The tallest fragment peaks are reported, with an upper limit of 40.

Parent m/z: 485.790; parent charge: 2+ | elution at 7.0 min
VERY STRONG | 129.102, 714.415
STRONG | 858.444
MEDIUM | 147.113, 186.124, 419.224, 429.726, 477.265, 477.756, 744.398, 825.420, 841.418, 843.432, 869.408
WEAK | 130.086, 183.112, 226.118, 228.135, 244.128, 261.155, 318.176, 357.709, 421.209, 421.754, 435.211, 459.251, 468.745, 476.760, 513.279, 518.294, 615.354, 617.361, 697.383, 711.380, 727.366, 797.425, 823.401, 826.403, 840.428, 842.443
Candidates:
* AGKPVVTGNK | high
Mods: none
Molecular formula: C42H75N13O13
Share of listed intensity explained: 45%
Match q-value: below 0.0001
Neutral mass: 969.565 Da
Peak annotations:
| m/z | ion |
|---|---|
| 147.113 | y_1 |
| 261.155 | y_2 |
| 318.176 | y_3 |
| 419.224 | y_4 |
| 518.294 | y_5 |
| 617.361 | y_6 |
| 714.415 | y_7 |
| 357.709 | y_7 2+ |
| 421.754 | y_8 2+ |
| 129.102 | y_1-H2O |
| 130.086 | y_1-NH3 |
| 244.128 | y_2-NH3 |
| 697.383 | y_7-NH3 |
Probable second peptide in the scan: LNERPTNK [z=2] - b_2 228.135, b_4 513.279, y_5 615.354, b_6 711.380, y_6 744.398, b_7 825.420, y_7 858.444

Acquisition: The material is from Akkermansia muciniphila ATCC BAA-835. Sample conditions: strain: MucT (ATCC BAA-835); material: cells; medium: basal medium; treatment: vehicle control; time: 12 h. Protease for the digest: trypsin. Fragmentation: HCD; instrument: Orbitrap Exploris 480.